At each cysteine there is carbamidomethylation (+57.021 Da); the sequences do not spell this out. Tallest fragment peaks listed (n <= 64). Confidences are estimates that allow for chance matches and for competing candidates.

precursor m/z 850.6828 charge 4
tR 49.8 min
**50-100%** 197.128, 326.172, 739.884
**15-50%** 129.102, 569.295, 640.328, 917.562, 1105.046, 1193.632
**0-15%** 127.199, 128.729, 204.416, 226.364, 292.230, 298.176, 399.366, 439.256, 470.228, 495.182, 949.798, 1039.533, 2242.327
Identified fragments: 326.172 [b3], 739.884 [y13^2], 197.128 [b2], 917.562 [y8], 129.102 [y1-18], 640.328 [internal-PEDKVA], 569.295 [internal-PEDKV], 439.256 [b4], 949.798 [y26^3], 298.176 [a3]
Putative peptide: [+26.0157]-IGELNPEDKVAPTVETSDPYADDPVRHPALK - about even, 40%; or something else - about even, 60%
Observed mass: 3398.702 Da

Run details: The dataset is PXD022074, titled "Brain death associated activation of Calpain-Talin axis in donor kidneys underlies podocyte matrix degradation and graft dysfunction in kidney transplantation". The sample derives from Homo sapiens. The sample: run type: fraction series; material: kidney cortex biopsy, pooled; fraction: gel slice 12. Digested with trypsin. MS/MS acquired on Q Exactive HF.